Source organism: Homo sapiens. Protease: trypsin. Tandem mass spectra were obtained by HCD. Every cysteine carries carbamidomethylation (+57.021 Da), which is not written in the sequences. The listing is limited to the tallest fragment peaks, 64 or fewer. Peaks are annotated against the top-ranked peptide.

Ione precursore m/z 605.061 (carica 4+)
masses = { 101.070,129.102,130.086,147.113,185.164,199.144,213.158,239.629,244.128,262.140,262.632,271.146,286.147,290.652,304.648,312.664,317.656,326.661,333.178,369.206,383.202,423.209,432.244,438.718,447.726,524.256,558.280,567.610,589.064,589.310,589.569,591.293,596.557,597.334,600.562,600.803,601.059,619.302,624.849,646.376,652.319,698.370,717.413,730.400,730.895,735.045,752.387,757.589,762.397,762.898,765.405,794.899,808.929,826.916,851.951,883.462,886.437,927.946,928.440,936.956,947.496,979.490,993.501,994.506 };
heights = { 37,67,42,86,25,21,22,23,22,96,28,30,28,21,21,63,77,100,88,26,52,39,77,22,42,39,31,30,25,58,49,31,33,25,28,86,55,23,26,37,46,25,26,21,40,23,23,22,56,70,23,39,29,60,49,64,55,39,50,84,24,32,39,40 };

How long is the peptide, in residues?
Its length is 20 residues.

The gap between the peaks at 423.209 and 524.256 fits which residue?
They sit 101.047 apart, and that matches threonine (T) (residue mass 101.048).

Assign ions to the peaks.
147.113 is y1 +K | 262.140 is y2 +D | 333.178 is y3 +A | 432.244 is y4 +V | 646.376 is y6 +TI | 717.413 is y7 +A | 624.849 is y11 2+ | 698.370 is y12 2+ +M(ox) | 762.397 is y13 2+ +Q | 826.916 is y14 2+ +E | 883.462 is y15 2+ +L | 589.310 is y15 3+ | 947.496 is y16 2+ +Q | 286.147 is b2 +ER | 423.209 is b3 +H | 524.256 is b4 +T | 262.632 is b4 2+ | 652.319 is b5 +Q | 326.661 is b5 2+ | 765.405 is b6 +L | 383.202 is b6 2+ | 447.726 is b7 2+ +E | 567.610 is b13 3+ | 886.437 is b14 2+ +A | 591.293 is b14 3+ | 936.956 is b15 2+ +T | 993.501 is b16 2+ +I | 129.102 is y1-H2O | 130.086 is y1-NH3 | 244.128 is y2-H2O | 730.400 is y13-CH4SO 2+ | 317.656 is b5-H2O 2+ | 438.718 is b7-H2O 2+ | 927.946 is b15-H2O 2+ | 928.440 is b15-NH3 2+ | 589.064 is precursor-CH4SO 4+ | 600.562 is precursor-H2O 4+ | 600.803 is precursor-NH3 4+ | 185.164 is int(IV-CO) | 213.158 is int(IV) | 101.070 is imm. Q | 601.059 is precursor-NH3 4+ isotope | 762.898 is y13 2+ isotope

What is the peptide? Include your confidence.
* ERHTQLEQM(ox)FRDIATIVADK (confidence 0.99)